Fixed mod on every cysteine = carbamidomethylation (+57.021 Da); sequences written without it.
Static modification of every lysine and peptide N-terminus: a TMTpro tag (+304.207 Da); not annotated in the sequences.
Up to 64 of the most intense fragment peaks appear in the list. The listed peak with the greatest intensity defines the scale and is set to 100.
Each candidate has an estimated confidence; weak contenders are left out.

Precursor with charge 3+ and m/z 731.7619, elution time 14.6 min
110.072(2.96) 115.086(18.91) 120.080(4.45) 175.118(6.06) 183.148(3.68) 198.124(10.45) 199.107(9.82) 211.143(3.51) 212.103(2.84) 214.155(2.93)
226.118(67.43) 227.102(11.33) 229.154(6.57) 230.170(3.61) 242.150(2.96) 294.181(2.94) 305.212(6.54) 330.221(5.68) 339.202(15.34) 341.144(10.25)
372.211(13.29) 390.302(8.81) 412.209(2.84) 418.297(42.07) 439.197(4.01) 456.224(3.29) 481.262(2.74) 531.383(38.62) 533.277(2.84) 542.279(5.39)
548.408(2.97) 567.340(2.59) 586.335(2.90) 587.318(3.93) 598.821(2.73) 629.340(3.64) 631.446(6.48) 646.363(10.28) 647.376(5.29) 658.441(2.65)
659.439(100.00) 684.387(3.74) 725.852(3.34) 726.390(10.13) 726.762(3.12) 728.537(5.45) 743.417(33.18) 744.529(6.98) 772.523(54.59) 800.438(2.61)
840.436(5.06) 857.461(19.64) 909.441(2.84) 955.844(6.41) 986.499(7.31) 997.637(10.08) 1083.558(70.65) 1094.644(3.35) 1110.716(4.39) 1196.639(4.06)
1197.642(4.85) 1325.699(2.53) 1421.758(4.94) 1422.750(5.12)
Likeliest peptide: LIQIPQLPENPPNFLR
Confidence: 99%
Calculated monoisotopic mass: 2192.2642 Da
Precursor mass error: -0.2 ppm
Cleavages seen: 11 of 15
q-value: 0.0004
Source protein: Huntingtin-interacting protein 1 (HIP1, O00291)
Protein positions: 285-300
Organism: Homo sapiens
Measured neutral mass: 2192.264 Da
Stretches of unproven order: P5-Q6, P12-L15
Peak identities: immonium F (120.080) | y1 (175.118) | internal IP-CO (183.148) | internal PQ-CO (198.124) | internal PE-CO (199.107) | internal IP (211.143) | internal NP (212.103) | internal IQ-CO (214.155) | internal PQ (226.118) | internal PE (227.102) | internal IQ (242.150) | tag ion (305.212) | internal QIP (339.202) | internal PEN (341.144) | y6^2 (372.211) | a1 (390.302) | b1 (418.297) | internal PPNF (456.224) | b2 (531.383) | y9-H2O^2 (533.277) | y9^2 (542.279) | y10^2 (598.821) | y5-NH3 (629.340) | a3 (631.446) | y5 (646.363) | b3 (659.439) | y6-NH3 (726.390) | y6 (743.417) | a4 (744.529) | b4 (772.523) | y7-NH3 (840.436) | y7 (857.461) | y8 (986.499) | b6 (997.637) | y9 (1083.558) | b7 (1110.716) | y10 (1196.639) | y10 M+1 (1197.642) | y12 (1421.758) | y12 M+1 (1422.750)

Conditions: The sample was obtained from Homo sapiens. Experimental condition: run type: fraction series; material: spinal cord tissue; extract: high-pH reversed-phase peptide fraction; fraction: 28. Digest: trypsin. Spectra were recorded on Orbitrap Astral using HCD fragmentation.